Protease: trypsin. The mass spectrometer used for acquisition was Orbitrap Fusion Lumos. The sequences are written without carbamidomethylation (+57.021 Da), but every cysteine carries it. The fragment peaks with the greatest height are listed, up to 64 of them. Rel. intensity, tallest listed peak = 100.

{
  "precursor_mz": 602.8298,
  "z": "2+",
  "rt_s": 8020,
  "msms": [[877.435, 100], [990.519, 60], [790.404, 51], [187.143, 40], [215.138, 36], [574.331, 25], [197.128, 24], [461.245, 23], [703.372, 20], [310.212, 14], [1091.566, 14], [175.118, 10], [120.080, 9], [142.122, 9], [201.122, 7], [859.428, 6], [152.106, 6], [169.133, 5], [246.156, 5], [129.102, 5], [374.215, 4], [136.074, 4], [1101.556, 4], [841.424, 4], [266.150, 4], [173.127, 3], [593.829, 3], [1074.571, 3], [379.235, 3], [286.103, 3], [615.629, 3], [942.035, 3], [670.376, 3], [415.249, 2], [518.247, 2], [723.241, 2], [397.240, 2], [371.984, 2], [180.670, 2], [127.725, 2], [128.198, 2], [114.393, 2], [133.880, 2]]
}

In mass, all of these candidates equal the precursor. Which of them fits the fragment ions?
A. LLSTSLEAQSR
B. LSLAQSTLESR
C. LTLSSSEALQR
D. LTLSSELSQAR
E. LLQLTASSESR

Choose D, LTLSSELSQAR.

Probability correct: 99%
Peak annotations: 175.118 -> y1, 246.156 -> y2, 374.215 -> y3, 461.245 -> y4, 574.331 -> y5, 703.372 -> y6, 790.404 -> y7, 877.435 -> y8, 990.519 -> y9, 1091.566 -> y10, 215.138 -> b2, 859.428 -> y8-H2O, 197.128 -> b2-H2O, 310.212 -> b3-H2O, 397.240 -> b4-H2O, 187.143 -> a2, 593.829 -> prec-H2O 2+, 173.127 -> int. LS-CO, 201.122 -> int. LS